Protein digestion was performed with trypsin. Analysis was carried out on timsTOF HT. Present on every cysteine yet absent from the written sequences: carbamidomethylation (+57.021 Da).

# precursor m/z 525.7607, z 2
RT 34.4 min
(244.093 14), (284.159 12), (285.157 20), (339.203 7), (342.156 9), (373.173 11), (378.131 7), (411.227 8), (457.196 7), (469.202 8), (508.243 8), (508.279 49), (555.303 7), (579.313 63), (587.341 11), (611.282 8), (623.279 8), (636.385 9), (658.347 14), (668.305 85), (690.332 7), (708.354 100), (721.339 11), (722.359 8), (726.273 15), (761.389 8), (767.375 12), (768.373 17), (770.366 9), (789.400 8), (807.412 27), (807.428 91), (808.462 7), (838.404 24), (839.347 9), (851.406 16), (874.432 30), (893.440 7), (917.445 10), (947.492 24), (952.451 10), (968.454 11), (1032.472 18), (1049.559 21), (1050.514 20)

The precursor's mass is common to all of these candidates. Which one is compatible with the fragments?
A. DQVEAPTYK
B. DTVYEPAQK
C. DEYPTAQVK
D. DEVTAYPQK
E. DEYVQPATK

Answer A: DQVEAPTYK.

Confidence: firm, 99%
Interpreted peaks: {"708.354": "y6", "807.428": "y7", "579.313": "y5", "508.279": "y4", "1050.514": "parent", "244.093": "b2", "411.227": "y3", "623.279": "b6-NH3", "789.400": "y7-H2O", "690.332": "y6-H2O"}